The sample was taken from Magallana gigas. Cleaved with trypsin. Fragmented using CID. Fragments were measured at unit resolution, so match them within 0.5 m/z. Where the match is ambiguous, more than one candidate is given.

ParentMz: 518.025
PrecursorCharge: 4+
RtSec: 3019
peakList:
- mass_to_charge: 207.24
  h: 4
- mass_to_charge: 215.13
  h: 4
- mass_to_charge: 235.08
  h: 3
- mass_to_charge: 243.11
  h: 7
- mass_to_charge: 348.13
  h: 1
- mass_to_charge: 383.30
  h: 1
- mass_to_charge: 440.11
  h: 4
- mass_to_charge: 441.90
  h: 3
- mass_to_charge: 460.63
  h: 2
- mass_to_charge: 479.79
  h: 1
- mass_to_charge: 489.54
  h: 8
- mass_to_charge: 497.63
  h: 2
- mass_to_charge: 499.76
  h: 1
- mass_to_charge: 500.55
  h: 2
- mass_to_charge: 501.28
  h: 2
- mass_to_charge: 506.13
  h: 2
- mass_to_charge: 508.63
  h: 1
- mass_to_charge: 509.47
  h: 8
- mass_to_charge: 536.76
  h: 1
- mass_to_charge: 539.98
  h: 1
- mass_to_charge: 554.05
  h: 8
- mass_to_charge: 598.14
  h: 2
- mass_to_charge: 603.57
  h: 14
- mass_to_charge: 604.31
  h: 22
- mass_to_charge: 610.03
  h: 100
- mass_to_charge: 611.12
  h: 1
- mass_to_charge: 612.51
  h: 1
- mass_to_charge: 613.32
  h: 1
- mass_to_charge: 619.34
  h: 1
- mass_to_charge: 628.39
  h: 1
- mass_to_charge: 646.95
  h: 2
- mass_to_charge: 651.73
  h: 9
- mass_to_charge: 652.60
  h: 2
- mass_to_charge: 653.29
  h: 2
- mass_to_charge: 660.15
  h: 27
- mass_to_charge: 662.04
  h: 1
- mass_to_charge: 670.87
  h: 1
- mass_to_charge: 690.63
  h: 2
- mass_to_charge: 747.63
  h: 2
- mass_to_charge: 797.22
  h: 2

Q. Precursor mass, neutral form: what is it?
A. First m/z − 1.00728, then × 4: 2068.071 Da.

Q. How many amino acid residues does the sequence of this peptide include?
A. 19 amino acid residues.

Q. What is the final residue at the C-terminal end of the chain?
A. Lysine, K.

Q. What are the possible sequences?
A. LEPHVNGPFTPDLAHPISK
Match confidence: 99%
Could also be: none

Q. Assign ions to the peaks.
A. 441.90 (y12^3), 489.54 (y9^2), 610.03 (y17^3)